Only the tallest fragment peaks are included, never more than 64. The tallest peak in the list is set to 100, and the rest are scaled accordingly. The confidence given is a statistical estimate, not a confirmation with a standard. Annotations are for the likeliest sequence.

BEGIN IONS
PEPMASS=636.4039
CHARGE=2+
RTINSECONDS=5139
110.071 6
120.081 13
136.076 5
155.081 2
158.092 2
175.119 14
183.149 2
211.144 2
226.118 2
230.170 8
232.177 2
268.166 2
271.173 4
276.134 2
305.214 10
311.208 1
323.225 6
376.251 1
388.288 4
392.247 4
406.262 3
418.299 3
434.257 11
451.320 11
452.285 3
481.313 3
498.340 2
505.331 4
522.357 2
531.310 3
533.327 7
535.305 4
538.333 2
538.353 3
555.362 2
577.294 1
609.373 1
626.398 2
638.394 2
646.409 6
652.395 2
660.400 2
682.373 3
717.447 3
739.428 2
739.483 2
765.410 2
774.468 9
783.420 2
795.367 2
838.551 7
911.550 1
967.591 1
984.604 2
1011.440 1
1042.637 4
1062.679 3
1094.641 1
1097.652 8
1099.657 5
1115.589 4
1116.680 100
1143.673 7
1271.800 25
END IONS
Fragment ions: 158.092 = y1-NH3, 175.119 = y1, 226.118 = int(AGP), 268.166 = int(GPL), 305.214 = tag ion, 406.262 = a1, 434.257 = b1, 481.313 = y4-NH3, 498.340 = y4, 505.331 = a2, 533.327 = b2, 538.333 = y5-NH3, 555.362 = y5, 609.373 = y6-NH3, 626.398 = y6, 646.409 = b3, 717.447 = b4, 739.483 = y7, 774.468 = b5, 838.551 = y8, 984.604 = b7, 1271.800 = p
Top candidate: (+304.21)-EVIAGPLLR - very high, 99%
Molecular formula: C52[13C]7H103N13[15N]2O15
Explained intensity: 33%
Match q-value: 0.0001
From protein: Nucleoredoxin (Nxn, P97346)
Stretches of unproven order: P6-L7

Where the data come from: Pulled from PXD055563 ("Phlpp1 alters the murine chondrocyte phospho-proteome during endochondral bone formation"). The sample was sourced from Mus musculus. Recorded for this sample: material: chondrocytes; extract: total protein (unenriched); fraction: 08. Digest: trypsin. For these measurements the instrument was Orbitrap Fusion Lumos.